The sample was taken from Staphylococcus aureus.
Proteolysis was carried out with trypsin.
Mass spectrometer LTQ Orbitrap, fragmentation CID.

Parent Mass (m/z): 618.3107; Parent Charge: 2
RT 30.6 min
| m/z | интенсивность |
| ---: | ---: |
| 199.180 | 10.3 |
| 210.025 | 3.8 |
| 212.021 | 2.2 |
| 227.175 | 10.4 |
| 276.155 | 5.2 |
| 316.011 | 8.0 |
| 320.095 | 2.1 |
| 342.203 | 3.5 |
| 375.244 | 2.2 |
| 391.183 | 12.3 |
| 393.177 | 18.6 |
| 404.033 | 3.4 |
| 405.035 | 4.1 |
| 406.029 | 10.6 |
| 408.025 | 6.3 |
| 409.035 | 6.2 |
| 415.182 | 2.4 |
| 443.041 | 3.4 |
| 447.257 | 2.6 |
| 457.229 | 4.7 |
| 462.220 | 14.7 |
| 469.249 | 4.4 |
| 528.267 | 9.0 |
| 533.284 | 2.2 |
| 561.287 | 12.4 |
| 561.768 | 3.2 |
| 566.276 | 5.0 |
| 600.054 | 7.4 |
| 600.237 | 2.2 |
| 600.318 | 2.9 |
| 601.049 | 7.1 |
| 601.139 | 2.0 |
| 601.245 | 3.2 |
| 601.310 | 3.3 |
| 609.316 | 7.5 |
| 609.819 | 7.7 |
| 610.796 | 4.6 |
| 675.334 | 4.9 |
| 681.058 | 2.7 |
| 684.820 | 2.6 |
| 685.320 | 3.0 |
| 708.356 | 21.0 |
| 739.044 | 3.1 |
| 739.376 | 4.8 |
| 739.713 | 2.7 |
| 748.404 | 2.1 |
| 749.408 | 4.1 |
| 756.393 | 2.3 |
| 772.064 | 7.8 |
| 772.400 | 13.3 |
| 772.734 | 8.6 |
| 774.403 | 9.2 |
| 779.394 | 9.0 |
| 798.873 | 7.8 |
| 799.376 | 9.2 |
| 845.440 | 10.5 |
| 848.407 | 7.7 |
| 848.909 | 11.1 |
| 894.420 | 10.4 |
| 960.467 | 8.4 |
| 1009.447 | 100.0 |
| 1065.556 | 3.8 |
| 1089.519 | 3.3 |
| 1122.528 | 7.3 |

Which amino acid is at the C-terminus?
Lysine (K).

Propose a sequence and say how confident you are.
ILDDAFVADEK
Confidence in the match: 99%

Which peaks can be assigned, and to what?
[(276.155, "y2"), (391.183, "y3"), (462.220, "y4"), (561.287, "y5"), (708.356, "y6"), (779.394, "y7"), (894.420, "y8"), (1009.447, "y9"), (1122.528, "y10"), (561.768, "y10 2+"), (227.175, "b2"), (342.203, "b3"), (457.229, "b4"), (528.267, "b5"), (675.334, "b6"), (774.403, "b7"), (845.440, "b8"), (960.467, "b9"), (1089.519, "b10"), (756.393, "b7-H2O"), (199.180, "a2"), (415.182, "internal LDDA")]

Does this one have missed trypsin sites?
There are none.

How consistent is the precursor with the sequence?
Taking 618.3113 as the calculated m/z, the error equals -1.0 ppm.

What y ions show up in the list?
y2, y3, y4, y5, y6, y7, y8, y9 and y10.